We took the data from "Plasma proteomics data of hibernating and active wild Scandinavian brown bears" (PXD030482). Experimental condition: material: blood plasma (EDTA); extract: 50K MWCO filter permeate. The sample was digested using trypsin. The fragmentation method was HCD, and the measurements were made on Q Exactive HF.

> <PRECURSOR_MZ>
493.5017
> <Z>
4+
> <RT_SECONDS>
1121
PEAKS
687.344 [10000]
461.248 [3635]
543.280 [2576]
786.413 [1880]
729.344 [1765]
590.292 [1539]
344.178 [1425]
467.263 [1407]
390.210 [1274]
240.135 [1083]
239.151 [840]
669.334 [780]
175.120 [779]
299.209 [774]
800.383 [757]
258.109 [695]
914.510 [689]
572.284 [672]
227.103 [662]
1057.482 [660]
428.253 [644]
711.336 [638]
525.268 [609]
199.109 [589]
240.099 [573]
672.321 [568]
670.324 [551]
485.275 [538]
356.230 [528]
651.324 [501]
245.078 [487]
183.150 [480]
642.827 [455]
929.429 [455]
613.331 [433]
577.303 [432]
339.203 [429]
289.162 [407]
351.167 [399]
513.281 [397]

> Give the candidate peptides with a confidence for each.
- KAVEDEGAEQKVPEATNR: 99%

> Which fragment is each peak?
- y1, 175.120
- int PE-CO, 199.109
- int PE, 227.103
- int EQ-H2O, 240.099
- int ED, 245.078
- int EQ, 258.109
- y2, 289.162
- b3, 299.209
- y6 2+, 344.178
- int QKV, 356.230
- y3, 390.210
- b4, 428.253
- y4, 461.248
- int EQKV, 485.275
- b5-H2O, 525.268
- b5, 543.280
- y5-H2O, 572.284
- y10-H2O 2+, 577.303
- y5, 590.292
- b12 2+, 642.827
- y6-H2O, 669.334
- y6-NH3, 670.324
- b6, 672.321
- y6, 687.344
- b7-H2O, 711.336
- b7, 729.344
- y7, 786.413
- b8, 800.383
- y8, 914.510
- b9, 929.429
- b10, 1057.482

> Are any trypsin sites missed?
The sequence shows 2: after K1 and K11.

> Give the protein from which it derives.
Antithrombin-III (SERPINC1, A0A452RZB4, Ursus americanus), residues 62 to 79.

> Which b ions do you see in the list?
b3, b4, b5, b6, b7, b8, b9, b10 and b12.